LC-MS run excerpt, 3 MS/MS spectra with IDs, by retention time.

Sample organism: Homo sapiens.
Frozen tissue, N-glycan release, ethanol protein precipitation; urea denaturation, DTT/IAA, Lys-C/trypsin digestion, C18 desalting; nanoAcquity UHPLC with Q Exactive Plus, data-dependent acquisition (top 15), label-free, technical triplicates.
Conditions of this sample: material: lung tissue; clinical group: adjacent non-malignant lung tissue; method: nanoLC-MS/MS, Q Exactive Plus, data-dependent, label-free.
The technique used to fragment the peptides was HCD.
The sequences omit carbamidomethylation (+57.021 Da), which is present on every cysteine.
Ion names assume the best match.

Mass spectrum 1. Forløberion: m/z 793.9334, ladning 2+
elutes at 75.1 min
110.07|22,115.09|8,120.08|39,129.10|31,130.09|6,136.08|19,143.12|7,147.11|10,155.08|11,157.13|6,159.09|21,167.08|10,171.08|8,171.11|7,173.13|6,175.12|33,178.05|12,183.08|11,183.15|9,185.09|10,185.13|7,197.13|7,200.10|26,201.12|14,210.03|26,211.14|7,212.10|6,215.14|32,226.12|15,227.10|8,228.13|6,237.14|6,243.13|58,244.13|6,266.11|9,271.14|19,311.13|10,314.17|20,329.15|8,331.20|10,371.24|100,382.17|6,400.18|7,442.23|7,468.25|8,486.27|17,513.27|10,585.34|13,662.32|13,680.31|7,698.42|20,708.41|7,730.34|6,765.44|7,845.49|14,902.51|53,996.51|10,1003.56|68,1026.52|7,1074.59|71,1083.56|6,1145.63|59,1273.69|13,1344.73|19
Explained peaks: 120.08 immonium F, 175.12 y1+, 197.13 int(PV), 200.10 int(AQ), 215.14 a2+, 243.13 b2+, 271.14 int(AQA), 311.13 int(EAQ-H2O), 314.17 b3+, 329.15 int(EAQ), 371.24 y3+, 400.18 int(EAQA), 442.23 b4+, 486.27 y4+, 513.27 b5+, 585.34 y5+, 698.42 y6+, 845.49 y7+, 902.51 y8+, 1003.56 y9+, 1074.59 y10+, 1145.63 y11+, 1273.69 y12+, 1344.73 y13+
Assignment: LEAQAATGFLVDPVR (99%)
Mods: none; Error: +3.7 ppm; Matched intensity: 64%

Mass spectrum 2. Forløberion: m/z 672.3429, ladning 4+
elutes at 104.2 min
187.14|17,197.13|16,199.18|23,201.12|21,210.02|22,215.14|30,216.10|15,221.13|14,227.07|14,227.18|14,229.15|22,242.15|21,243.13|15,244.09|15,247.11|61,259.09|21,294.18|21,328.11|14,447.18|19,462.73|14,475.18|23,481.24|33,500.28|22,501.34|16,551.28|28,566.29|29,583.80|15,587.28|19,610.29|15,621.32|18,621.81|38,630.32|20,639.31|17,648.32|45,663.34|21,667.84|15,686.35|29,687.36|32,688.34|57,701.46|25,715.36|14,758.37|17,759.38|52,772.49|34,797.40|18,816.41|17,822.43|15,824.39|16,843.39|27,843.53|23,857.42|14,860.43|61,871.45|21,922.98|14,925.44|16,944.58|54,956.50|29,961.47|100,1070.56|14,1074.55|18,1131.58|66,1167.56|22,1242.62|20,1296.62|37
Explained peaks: 187.14 int(TI-CO), 197.13 int(TI-H2O), 215.14 int(TI), 216.10 a2+, 227.07 b2-NH3+, 242.15 int(IQ), 243.13 int(IE), 244.09 b2+, 259.09 int(EE), 294.18 y2+, 328.11 b3-NH3+, 462.73 b8-H2O++, 475.18 b4-NH3+, 481.24 y8++, 551.28 y4+, 566.29 y10++, 583.80 b10-H2O++, 587.28 b5-H2O+, 621.32 y11-H2O++, 621.81 y11-NH3++, 630.32 y11++, 648.32 b11-H2O++, 667.84 p-NH3++++, 686.35 b6-H2O+, 687.36 b6-H2O+ isotope, 688.34 y5+, 759.38 y6+, 797.40 b14-H2O++, 824.39 b7-NH3+, 843.39 y7-NH3+, 860.43 y7+, 922.98 y16++, 925.44 b8-NH3+, 961.47 y8+, 1074.55 y9+, 1131.58 y10+, 1167.56 b10-NH3+, 1242.62 y11-NH3+, 1296.62 b11-NH3+
Assignment: QDTFIVHTIEEIQGLTTAHEQFK isolated at M+1 (90%)
Mods: none; Matched intensity: 66%

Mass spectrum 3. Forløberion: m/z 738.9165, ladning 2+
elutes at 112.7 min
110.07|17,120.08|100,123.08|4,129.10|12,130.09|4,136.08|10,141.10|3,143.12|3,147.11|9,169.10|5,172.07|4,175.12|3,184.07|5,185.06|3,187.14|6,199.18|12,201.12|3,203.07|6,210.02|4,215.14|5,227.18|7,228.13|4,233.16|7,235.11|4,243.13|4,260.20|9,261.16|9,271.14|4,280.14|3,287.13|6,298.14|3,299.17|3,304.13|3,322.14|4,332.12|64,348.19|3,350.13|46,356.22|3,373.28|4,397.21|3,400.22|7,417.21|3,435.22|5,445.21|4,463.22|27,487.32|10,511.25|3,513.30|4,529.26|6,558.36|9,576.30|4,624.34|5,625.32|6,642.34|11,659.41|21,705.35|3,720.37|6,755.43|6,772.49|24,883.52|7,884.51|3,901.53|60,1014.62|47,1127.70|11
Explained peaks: 120.08 immonium F, 129.10 y1-H2O+, 130.09 y1-NH3+, 147.11 y1+, 185.06 b2-H2O+, 187.14 int(IT-CO), 199.18 int(LI-CO), 203.07 b2+, 215.14 int(IT), 227.18 int(LI), 228.13 int(NI), 233.16 int(FL-CO), 235.11 int(SF), 243.13 int(IE), 260.20 y2+, 261.16 int(FL), 287.13 int(TAN), 299.17 int(ANI), 322.14 a3+, 332.12 b3-H2O+, 348.19 int(SFL), 350.13 b3+, 356.22 int(LIE), 373.28 y3+, 435.22 a4+, 445.21 b4-H2O+, 463.22 b4+, 487.32 y4+, 558.36 y5+, 576.30 b5+, 659.41 y6+, 705.35 b6+, 772.49 y7+, 883.52 y8-H2O+, 884.51 y8-NH3+, 901.53 y8+, 1014.62 y9+, 1127.70 y10+
Assignment: DSFLIEITANILK (99%)
Mods: none; Error: -3.5 ppm; Matched intensity: 81%